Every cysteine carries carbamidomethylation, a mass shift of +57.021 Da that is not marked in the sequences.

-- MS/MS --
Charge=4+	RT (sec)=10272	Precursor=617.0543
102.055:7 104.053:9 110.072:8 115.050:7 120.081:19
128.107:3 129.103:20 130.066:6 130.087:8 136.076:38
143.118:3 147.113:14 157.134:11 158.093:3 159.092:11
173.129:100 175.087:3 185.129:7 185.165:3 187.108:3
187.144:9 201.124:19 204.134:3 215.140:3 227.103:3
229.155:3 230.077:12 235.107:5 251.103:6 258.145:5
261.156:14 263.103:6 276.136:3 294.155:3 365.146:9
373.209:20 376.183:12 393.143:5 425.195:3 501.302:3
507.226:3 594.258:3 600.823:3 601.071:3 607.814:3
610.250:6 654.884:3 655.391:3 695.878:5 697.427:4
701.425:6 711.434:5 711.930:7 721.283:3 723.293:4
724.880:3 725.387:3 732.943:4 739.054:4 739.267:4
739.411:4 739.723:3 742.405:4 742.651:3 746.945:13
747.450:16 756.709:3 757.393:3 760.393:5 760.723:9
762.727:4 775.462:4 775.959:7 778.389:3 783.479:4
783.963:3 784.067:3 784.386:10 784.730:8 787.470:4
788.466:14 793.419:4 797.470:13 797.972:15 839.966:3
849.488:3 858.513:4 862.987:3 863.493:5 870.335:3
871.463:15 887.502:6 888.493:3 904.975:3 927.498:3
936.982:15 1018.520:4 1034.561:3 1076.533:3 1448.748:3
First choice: SLGGDYMGVHPM[Oxidation]GLFWSLKPEK
Assignment confidence: 99%
Modified residues: oxidation on M12
Chemical formula: C113H169N27O31S2
Share of listed intensity explained: 52%
Taxon: Homo sapiens
Order not fixed by the main ion series: S1-L2, G4-D5, G8-V9, P11-L14, S17-L18, P20-E21
Assignments:
m/z 173.129: a2
m/z 136.076: immonium Y
m/z 129.103: y1-H2O
m/z 373.209: y3
m/z 120.081: immonium F
m/z 201.124: b2
m/z 871.463: y15++
m/z 936.982: y16++
m/z 147.113: y1
m/z 230.077: internal GGD
m/z 159.092: immonium W
m/z 104.053: immonium M
m/z 110.072: immonium H
m/z 130.087: y1-NH3
m/z 102.055: immonium E
m/z 115.050: internal GG
m/z 701.425: y6
m/z 130.066: y2-NH3++
m/z 887.502: y7
m/z 393.143: internal GGDY
m/z 258.145: b3
m/z 1018.520: y17++
m/z 793.419: y13++
m/z 501.302: y4
m/z 725.387: y12++ isotope
m/z 187.108: y3++
m/z 294.155: internal GVH
m/z 1034.561: y8
m/z 227.103: internal PE
m/z 1448.748: y12
m/z 724.880: y12++
m/z 904.975: y16-CH4SO++
m/z 425.195: internal MGVH

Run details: Species sampled: Homo sapiens. Recorded for this sample: method: Q Exactive, LC-MS/MS. The peptide ions were fragmented by HCD.